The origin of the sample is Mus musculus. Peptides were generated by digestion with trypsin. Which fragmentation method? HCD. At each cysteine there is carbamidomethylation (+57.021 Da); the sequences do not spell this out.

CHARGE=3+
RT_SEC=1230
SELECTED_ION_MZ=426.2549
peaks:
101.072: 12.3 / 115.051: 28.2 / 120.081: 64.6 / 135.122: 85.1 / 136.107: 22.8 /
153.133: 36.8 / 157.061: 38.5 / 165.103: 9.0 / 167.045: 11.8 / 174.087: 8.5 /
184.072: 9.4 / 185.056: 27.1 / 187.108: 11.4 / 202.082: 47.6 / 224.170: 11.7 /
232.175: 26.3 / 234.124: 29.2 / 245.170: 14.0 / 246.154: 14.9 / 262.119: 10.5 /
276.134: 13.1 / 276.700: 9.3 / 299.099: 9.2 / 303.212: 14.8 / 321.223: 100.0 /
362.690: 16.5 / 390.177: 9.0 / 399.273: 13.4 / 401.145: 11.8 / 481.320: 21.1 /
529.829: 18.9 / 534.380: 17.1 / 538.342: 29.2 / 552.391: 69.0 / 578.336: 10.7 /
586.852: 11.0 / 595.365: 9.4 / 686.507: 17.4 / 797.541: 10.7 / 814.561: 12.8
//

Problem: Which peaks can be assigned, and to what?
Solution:
153.133 → y1 +K[Label:13C(6)]
224.170 → y2 +A
321.223 → y3 +P
552.391 → y5 +PK[Label:13C(6)]
276.700 → y5(2+)
686.507 → y6 +K[Label:13C(6)]
814.561 → y7 +Q
481.320 → y8(2+) +F
538.342 → y9(2+) +N
595.365 → y10(2+) +N
202.082 → b2 +SN
135.122 → y1-H2O
136.107 → y1-NH3
303.212 → y3-H2O
797.541 → y7-NH3
399.273 → y7-NH3(2+)
529.829 → y9-NH3(2+)
586.852 → y10-NH3(2+)
184.072 → b2-H2O
185.056 → b2-NH3
299.099 → b3-NH3
174.087 → a2
232.175 → int(K[Label:13C(6)]P)
234.124 → int(NF-CO)
262.119 → int(NF)
276.134 → int(FQ)
390.177 → int(NFQ)
101.072 → immonium Q
120.081 → immonium F

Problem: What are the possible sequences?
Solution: SNNFQK[Label:13C(6)]PK[Label:13C(6)]PAK[Label:13C(6)]
Estimated confidence: very high
Other possibilities: n/a

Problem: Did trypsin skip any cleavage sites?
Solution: Missed sites: 0.

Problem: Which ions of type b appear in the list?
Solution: b2.